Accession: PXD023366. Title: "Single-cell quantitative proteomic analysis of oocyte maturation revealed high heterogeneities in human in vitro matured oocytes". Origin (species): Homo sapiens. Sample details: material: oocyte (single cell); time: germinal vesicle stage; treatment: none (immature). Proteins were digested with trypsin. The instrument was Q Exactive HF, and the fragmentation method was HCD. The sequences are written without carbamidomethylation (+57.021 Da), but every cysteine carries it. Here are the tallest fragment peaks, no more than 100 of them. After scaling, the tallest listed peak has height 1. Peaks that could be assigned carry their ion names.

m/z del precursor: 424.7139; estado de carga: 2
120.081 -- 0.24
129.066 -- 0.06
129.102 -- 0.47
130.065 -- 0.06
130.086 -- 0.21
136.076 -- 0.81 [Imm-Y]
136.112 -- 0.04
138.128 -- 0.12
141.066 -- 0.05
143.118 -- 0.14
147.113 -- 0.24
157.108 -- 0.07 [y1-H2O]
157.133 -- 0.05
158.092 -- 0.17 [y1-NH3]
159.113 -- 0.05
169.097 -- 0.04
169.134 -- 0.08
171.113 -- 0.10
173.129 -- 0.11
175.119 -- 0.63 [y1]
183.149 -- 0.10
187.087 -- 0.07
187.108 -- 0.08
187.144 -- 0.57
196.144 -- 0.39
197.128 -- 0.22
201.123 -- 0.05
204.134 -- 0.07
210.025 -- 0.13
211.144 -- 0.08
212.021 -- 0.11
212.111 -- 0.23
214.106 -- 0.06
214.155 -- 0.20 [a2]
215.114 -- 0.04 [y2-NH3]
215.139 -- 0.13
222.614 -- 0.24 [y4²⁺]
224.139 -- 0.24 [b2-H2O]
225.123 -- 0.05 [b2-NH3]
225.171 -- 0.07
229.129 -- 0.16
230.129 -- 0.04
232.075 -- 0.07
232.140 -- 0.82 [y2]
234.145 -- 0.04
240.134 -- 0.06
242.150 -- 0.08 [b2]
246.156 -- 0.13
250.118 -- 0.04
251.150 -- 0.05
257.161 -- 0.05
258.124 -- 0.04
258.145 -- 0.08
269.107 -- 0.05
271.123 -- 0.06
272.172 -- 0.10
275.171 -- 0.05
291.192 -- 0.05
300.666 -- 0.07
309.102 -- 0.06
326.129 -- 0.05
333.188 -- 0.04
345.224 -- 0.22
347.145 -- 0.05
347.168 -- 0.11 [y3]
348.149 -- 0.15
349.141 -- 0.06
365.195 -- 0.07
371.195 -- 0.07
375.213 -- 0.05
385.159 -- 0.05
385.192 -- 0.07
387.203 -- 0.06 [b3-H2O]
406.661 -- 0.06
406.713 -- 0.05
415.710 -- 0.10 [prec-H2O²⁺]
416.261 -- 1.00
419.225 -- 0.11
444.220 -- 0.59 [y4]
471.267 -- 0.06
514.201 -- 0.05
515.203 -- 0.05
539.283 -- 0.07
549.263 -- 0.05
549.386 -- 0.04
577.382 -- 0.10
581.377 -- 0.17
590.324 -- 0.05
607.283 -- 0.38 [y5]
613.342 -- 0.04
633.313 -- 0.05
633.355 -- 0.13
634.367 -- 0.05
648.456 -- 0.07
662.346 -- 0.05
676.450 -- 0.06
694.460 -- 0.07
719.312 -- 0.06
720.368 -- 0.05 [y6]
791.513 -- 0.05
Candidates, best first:
#1 QLYPDGR: highly likely, 90%
PTMs: none | Formula: C37H57N11O12 | Calculated mass: 847.4188 Da | Matched intensity: 34% | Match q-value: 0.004 | Protein match: T-cell leukemia/lymphoma protein 1A (TCL1A, P56279) | Taxon: Homo sapiens | Precursor neutral mass: 847.413 Da | Specificity: one end was not made by the enzyme | Residues the ladder does not order: none